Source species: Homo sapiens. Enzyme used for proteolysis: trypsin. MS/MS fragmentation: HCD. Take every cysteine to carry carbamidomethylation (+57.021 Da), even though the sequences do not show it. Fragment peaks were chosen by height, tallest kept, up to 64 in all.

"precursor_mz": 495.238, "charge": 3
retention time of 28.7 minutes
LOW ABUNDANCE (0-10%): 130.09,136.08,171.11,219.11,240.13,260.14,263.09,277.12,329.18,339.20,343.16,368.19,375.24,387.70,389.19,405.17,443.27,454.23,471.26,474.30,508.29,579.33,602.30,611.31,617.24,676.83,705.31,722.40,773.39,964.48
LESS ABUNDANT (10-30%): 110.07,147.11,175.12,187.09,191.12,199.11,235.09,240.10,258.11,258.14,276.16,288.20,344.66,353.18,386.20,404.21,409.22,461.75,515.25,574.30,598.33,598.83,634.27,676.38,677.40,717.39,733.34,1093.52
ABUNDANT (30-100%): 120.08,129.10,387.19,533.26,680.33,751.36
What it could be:
1. MMKENVAFEQEK (prob. 99%)
Modified residues: none; Chemical formula: C63H102N16O21S2; Monoisotopic mass: 1482.6847 Da; Bonds covered: 11 of 11; Protein: Serine beta-lactamase-like protein LACTB, mitochondrial (LACTB, P83111); Residues: 241-252
Peaks accounted for: immonium F at 120.08 | y(1)-H2O at 129.10 | y(1)-NH3 at 130.09 | y(1) at 147.11 | VA internal at 171.11 | b(3)-H2O(2+) at 187.09 | AF-CO internal at 191.12 | AF internal at 219.11 | a(2) at 235.09 | EQ-H2O internal at 240.10 | EQ internal at 258.11 | y(2)-H2O at 258.14 | MK internal at 260.14 | b(2) at 263.09 | y(2) at 276.16 | FE internal at 277.12 | ENV internal at 343.16 | y(3)-H2O at 386.20 | y(3)-NH3 at 387.19 | MKE internal at 389.19 | y(3) at 404.21 | KENV internal at 471.26 | y(4)-H2O at 515.25 | y(4) at 533.26 | y(10)-H2O(2+) at 602.30 | y(10)(2+) at 611.31 | b(5)-NH3 at 617.24 | b(5) at 634.27 | y(11)(2+) at 676.83 | y(5) at 680.33 | b(6) at 733.34 | y(6) at 751.36 | y(8) at 964.48 | y(9) at 1093.52